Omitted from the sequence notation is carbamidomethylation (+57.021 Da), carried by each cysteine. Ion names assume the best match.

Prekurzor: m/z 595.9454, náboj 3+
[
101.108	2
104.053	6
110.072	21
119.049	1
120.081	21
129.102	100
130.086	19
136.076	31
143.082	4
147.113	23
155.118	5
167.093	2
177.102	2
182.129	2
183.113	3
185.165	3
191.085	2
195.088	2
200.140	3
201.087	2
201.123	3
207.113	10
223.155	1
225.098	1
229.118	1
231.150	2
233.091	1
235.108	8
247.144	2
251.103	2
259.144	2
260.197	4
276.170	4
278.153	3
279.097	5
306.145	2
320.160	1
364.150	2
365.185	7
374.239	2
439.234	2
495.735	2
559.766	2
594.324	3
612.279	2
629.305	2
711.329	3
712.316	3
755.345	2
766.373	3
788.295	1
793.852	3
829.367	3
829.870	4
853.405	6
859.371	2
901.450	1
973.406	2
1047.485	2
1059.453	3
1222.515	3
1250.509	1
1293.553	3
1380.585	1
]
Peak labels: 147.113 = y1+, 278.153 = y2+, 365.185 = y3+, 612.279 = y9++, 712.316 = y11++, 793.852 = y12++, 829.367 = y13++, 200.140 = b2+, 711.329 = b11++, 129.102 = y1-H2O+, 130.086 = y1-NH3+, 1059.453 = y8-NH3+, 182.129 = b2-H2O+, 183.113 = b2-NH3+, 101.108 = a1+, 306.145 = internal-AYA, 364.150 = internal-YAE, 104.053 = imm. M, 120.081 = imm. F, 136.076 = imm. Y, 829.870 = y13++ iso1
Possible peptides:
1. KAYAEFYRNYDSMK [99%]
Modified residues: none; Molecular formula: C81H116N20O24S; Share of listed intensity explained: 65%; Bonds covered: 7 of 13; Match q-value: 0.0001; Protein: Cytochrome c oxidase subunit 6C (Cox6c, Q9CPQ1); Position in protein: 48-61; Protein's organism: Mus musculus; Residues whose order the peaks leave open: A4-E5, F6-D11
Another precursor seems to contribute: FKYDIAGHSGDGYNIK [z=3] - 260.197 = y2+, 276.170 = b2+, 374.239 = y3+, 439.234 = b3+, 594.324 = y5+, 766.373 = y7+, 853.405 = y8+, 1047.485 = y10+

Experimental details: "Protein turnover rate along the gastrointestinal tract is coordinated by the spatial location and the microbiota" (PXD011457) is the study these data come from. The sample analysed here came from Mus musculus. The sample: fraction: SAX fraction pH 3. The enzyme used for digestion was trypsin. Fragmentation used: HCD.